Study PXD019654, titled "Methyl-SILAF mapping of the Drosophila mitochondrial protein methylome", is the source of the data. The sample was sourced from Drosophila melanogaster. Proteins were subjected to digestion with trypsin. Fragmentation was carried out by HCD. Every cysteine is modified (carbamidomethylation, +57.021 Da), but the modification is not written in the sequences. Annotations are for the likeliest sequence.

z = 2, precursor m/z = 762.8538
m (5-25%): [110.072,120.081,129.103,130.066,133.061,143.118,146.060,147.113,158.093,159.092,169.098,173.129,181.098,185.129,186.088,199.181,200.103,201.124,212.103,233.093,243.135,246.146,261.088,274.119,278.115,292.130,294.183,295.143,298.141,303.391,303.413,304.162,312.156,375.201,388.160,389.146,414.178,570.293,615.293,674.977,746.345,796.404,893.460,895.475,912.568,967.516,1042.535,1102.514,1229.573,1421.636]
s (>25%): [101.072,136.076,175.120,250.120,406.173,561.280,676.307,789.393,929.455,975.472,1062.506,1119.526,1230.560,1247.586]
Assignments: 175.12 (y1), 304.16 (y2), 375.20 (y3), 561.28 (y4), 676.31 (y5), 789.39 (y6), 975.47 (y7), 1062.51 (y8), 1119.53 (y9), 1247.59 (y10), 278.12 (b2), 406.17 (b3), 158.09 (y1-NH3), 1229.57 (y10-H2O), 1230.56 (y10-NH3), 615.29 (y10-H2O++), 261.09 (b2-NH3), 388.16 (b3-H2O), 389.15 (b3-NH3), 250.12 (a2), 186.09 (int(QG)), 274.12 (int(SW)), 292.13 (int(YQ)), 101.07 (immonium Q), 136.08 (immonium Y), 159.09 (immonium W)
Match: NYQGSWLDWAER (99%)
Modifications: none
Mass error: +9.0 ppm
From protein: Uncharacterized protein, isoform C (BcDNA:RE30346, Q9VCD9)
Taxon: Drosophila melanogaster
Observed mass: 1523.693 Da